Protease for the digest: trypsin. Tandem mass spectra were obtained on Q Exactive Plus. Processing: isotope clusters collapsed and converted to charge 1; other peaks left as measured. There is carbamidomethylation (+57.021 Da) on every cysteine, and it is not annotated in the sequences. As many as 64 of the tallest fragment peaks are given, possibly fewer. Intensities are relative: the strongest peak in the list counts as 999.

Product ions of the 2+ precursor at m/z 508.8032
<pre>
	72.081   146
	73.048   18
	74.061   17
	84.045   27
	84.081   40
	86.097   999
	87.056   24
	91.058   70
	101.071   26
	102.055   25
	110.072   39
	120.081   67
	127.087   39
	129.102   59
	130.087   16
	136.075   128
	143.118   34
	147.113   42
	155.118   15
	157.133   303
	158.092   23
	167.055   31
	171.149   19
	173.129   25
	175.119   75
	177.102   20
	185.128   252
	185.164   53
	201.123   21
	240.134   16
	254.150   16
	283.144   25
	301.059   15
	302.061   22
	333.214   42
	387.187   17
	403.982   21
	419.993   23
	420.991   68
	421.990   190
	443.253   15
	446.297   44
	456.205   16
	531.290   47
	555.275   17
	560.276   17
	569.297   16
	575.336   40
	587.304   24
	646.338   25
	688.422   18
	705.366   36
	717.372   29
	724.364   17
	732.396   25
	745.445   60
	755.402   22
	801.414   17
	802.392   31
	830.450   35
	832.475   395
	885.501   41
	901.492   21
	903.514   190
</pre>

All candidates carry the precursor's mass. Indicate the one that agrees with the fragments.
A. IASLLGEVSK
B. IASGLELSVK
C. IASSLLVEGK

B
Per candidate, the matched b and y ions number 6 for A, 9 for B and 5 for C.

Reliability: 99%
Peak annotations:
L/I immonium: 86.10
y8+: 832.48
a2+: 157.13
b2+: 185.13
y9+: 903.51
V immonium: 72.08
y7+: 745.45
y1-H2O+: 129.10
y4+: 446.30
y1+: 147.11
y3+: 333.21
y9-H2O+: 885.50
y5+: 575.34
K-NH3 immonium: 84.08
E-H2O immonium: 84.05
E immonium: 102.06
internal-LS-CO: 173.13
internal-LS: 201.12
y6+: 688.42
internal-SGLE: 387.19
b3-H2O+: 254.15
y1-NH3+: 130.09
y9-H2O++: 443.25